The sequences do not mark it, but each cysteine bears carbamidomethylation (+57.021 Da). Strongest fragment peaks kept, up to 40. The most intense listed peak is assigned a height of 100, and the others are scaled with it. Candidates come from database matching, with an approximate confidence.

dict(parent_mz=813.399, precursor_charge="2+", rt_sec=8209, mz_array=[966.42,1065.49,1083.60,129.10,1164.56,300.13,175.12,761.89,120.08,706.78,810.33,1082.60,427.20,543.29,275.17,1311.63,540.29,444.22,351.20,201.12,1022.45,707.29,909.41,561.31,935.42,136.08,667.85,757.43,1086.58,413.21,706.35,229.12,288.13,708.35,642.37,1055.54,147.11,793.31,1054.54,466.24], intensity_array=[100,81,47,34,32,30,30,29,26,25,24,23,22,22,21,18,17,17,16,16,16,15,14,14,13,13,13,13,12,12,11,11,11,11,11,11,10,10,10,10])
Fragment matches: imm(F) at 120.08 | a2 at 129.10 | imm(Y) at 136.08 | y1 at 175.12 | b5-H2O at 444.22 | y3 at 466.24 | b6-H2O at 543.29 | b6 at 561.31 | b7-H2O at 642.37 | y6-NH3 at 793.31 | y6 at 810.33 | y7 at 909.41 | y8 at 966.42 | y9 at 1065.49 | y10 at 1164.56 | y11 at 1311.63
Call: GVGTFVVGVNDDQYR
Probability correct: 0.99
Mods: none | Molecular formula: C71H108N20O24 | Calculated mass: 1624.7845 Da | Share of listed intensity explained: 52% | Bond coverage: 8 of 14 | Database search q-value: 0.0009 | Order not shown by the fragments: G1-T4, N10-D12, Q13-Y14

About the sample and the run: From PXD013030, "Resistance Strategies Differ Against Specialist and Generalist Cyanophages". Conditions of this sample: organism: Synechococcus; treatment: cyanophage infection. Protein digestion was performed with trypsin. Fragmentation was carried out by HCD, with Q Exactive as the instrument.